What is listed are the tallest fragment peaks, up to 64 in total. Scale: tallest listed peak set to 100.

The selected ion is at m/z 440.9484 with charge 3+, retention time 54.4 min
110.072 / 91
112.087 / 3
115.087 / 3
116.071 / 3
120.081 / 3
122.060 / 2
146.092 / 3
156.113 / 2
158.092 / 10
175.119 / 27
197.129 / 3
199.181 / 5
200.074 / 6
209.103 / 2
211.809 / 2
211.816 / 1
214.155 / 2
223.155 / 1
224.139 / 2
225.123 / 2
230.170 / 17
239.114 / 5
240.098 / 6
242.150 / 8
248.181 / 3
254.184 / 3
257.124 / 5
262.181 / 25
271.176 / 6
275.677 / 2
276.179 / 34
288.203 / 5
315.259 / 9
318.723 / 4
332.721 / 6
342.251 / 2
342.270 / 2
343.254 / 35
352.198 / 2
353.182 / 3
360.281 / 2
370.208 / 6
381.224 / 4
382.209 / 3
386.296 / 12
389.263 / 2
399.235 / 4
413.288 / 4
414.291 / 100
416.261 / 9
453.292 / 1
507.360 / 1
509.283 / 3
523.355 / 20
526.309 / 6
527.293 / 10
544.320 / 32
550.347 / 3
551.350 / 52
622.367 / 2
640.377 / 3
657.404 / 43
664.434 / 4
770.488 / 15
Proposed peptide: [TMT6plex]-LAHLLQQLR
Certainty: 99%
Close rivals: none in contention
Modified residues: a TMT 6/10/11-plex tag on the N-terminus; Elemental formula: C57[13C]4H106N17[15N]O14; Explained intensity: 83%; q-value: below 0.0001; Organism: Synechococcus elongatus; Measured neutral mass: 1319.823 Da; Stretches of unproven order: none
Peak assignments: [(175.119, "y(1)+"), (288.203, "y(2)+"), (416.261, "y(3)+"), (544.320, "y(4)+"), (657.404, "y(5)+"), (770.488, "y(6)+"), (343.254, "b(1)+"), (414.291, "b(2)+"), (551.350, "b(3)+"), (276.179, "b(3)++"), (664.434, "b(4)+"), (332.721, "b(4)++"), (389.263, "b(5)++"), (453.292, "b(6)++"), (158.092, "y(1)-NH3+"), (271.176, "y(2)-NH3+"), (399.235, "y(3)-NH3+"), (526.309, "y(4)-H2O+"), (527.293, "y(4)-NH3+"), (640.377, "y(5)-NH3+"), (315.259, "a(1)+"), (386.296, "a(2)+"), (523.355, "a(3)+"), (209.103, "int AH"), (214.155, "int LQ-CO"), (242.150, "int LQ"), (257.124, "int QQ"), (370.208, "int LQQ"), (110.072, "immonium H"), (112.087, "immonium R-NH3"), (230.170, "intact tag")]

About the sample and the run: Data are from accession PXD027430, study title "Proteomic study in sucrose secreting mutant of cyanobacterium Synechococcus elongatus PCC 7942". Source organism: Synechococcus elongatus PCC 7942 = FACHB-805. The sample: strain: PCC 7942. Peptides were generated by digestion with trypsin. Instrument of acquisition: Q Exactive HF.